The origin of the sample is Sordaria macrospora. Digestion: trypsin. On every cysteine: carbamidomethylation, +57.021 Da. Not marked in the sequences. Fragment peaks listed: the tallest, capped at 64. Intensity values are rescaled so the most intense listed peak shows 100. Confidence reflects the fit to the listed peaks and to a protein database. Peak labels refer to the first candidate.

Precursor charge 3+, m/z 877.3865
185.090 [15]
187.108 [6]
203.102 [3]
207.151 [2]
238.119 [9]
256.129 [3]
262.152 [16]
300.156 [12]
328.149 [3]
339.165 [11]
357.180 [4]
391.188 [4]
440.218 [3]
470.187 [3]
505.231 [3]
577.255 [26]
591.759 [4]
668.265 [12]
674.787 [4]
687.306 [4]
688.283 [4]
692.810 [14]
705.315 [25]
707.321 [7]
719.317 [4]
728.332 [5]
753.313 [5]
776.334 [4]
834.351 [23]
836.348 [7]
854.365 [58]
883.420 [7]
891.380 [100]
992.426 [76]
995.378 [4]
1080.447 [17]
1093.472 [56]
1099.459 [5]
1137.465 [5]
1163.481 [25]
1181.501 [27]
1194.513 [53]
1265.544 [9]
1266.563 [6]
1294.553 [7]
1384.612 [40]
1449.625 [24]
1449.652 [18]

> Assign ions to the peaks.
262.152	y2
391.188	y3
577.255	y5
705.315	y6
834.351	y7
891.380	y8
992.426	y9
1093.472	y10
1194.513	y11
1265.544	y12
1449.652	y14
187.108	b2
753.313	b7
854.365	b8
1080.447	b10
1181.501	b11
687.306	y6-H2O
688.283	y6-NH3
470.187	b5-H2O
836.348	b8-H2O
1163.481	b11-H2O
674.787	b13-NH3^2+
185.090	int. PS
203.102	int. TT
238.119	int. PSA-H2O
256.129	int. PSA
328.149	int. TPE

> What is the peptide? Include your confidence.
SVDDAQHTPETPSATTTGEQGEESR [99%]

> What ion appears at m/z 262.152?
The signal at m/z 262.152 corresponds to y2, namely the last 2 residues (SR), charge 1+.

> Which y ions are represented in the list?
y2, y3, y5, y6, y7, y8, y9, y10, y11, y12 and y14.

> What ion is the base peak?
The identity of the m/z 891.380 peak is y8: the last 8 residues (GEQGEESR), charge 1+.